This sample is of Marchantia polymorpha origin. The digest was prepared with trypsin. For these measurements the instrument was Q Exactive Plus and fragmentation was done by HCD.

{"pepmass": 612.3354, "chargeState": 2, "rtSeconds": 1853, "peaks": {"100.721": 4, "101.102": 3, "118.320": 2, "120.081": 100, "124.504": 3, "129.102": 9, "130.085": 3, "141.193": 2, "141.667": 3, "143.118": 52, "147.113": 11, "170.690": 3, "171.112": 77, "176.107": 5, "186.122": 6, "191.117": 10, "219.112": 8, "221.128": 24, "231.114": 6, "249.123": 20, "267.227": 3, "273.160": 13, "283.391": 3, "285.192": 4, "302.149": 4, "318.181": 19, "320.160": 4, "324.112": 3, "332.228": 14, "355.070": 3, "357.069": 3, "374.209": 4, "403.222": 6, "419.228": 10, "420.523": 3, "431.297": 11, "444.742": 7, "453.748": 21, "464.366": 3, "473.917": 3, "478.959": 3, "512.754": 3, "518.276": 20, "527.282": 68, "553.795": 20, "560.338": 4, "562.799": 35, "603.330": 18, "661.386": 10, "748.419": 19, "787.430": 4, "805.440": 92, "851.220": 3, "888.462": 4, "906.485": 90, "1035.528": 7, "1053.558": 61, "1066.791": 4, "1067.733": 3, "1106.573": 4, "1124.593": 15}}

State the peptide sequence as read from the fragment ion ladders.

Charge 2+ and m/z 612.3354 put the neutral mass of the precursor at 1222.656 Da.

For the y series, read from the C-terminus and start from water plus a proton (19.018):
y1 147.113: +128.095 = K
y3 332.228: +185.115 = a gap, perhaps G + K
y4 431.297: +99.069 = V
y5 560.338: +129.041 = E
y6 661.386: +101.048 = T
y7 748.419: +87.033 = S
y8 805.440: +57.021 = G
y9 906.485: +101.045 = T
y10 1053.558: +147.073 = F
y11 1124.593: +71.035 = A
Whole peptide (MH+) minus the last y ion: 99.07 = V

b ladder as read from the N-terminus, with a proton (1.007) as the base:
b2 171.112: +170.105 = a gap, perhaps A + V, or G + L/I
b3 318.181: +147.069 = F
b4 419.228: +101.047 = T

Combined: VAFTGSTEV[gap 185.115]K. These steps give only the mass of each gap.

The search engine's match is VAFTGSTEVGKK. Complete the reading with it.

185.115 Da is GK, whose residues add up to 185.116.
Peptide mass: 1222.656 Da (calculated).

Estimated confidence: near certain, 99%
Annotation:
y(1) +K: 147.113
y(3) +GK: 332.228
y(4) +V: 431.297
y(5) +E: 560.338
y(6) +T: 661.386
y(7) +S: 748.419
y(8) +G: 805.440
y(8)²⁺: 403.222
y(9) +T: 906.485
y(9)²⁺: 453.748
y(10) +F: 1053.558
y(10)²⁺: 527.282
y(11) +A: 1124.593
y(11)²⁺: 562.799
b(2) +VA: 171.112
b(3) +F: 318.181
b(4) +T: 419.228
y(1)-H2O: 129.102
y(1)-NH3: 130.085
y(8)-H2O: 787.430
y(9)-H2O²⁺: 444.742
y(10)-H2O²⁺: 518.276
y(11)-H2O: 1106.573
y(11)-H2O²⁺: 553.795
a(2): 143.118
parent-H2O²⁺: 603.330
internal GK: 186.122
internal AF-CO: 191.117
internal AF: 219.112
internal FT-CO: 221.128
internal FT-H2O: 231.114
internal FT: 249.123
internal VGK: 285.192
internal AFT-H2O: 302.149
internal AFT: 320.160
imm. F: 120.081